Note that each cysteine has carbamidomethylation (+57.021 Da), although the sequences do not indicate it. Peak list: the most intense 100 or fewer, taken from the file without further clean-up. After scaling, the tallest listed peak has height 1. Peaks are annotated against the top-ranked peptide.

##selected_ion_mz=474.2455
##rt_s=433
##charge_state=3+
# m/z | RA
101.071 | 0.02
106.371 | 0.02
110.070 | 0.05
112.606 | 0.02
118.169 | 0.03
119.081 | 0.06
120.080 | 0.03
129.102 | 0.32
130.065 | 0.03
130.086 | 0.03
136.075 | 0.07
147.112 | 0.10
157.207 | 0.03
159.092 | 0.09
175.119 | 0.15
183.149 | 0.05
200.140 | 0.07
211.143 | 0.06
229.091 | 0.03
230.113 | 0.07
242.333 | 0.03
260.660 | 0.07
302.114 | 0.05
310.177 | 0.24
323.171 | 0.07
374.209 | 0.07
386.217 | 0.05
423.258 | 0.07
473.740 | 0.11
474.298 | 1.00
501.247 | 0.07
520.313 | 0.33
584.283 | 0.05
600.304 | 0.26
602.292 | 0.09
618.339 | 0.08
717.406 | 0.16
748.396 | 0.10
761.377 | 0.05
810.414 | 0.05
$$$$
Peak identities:
147.112 → y1+
310.177 → y2+
423.258 → y3+
520.313 → y4+
260.660 → y4++
748.396 → y6+
200.140 → b2+
386.217 → b3+
501.247 → b4+
602.292 → b5+
129.102 → y1-H2O+
130.086 → y1-NH3+
584.283 → b5-H2O+
183.149 → int(PL-CO)
211.143 → int(PL)
229.091 → int(NN)
302.114 → int(WD)
374.209 → int(PLY)
136.075 → imm. Y
159.092 → imm. W
Ranking:
1. AKWDTANNPLYK	near certain
Mods: none; Elemental formula: C65H97N17O19; Matched intensity: 46%; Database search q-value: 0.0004; Precursor neutral mass: 1419.715 Da

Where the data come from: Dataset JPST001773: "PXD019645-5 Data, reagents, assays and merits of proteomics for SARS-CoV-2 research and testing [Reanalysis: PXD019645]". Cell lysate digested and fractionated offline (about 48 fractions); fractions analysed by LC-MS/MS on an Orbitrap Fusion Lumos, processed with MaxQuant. Peptides were produced with trypsin as the protease. The mass spectrometer used for acquisition was Orbitrap Fusion Lumos.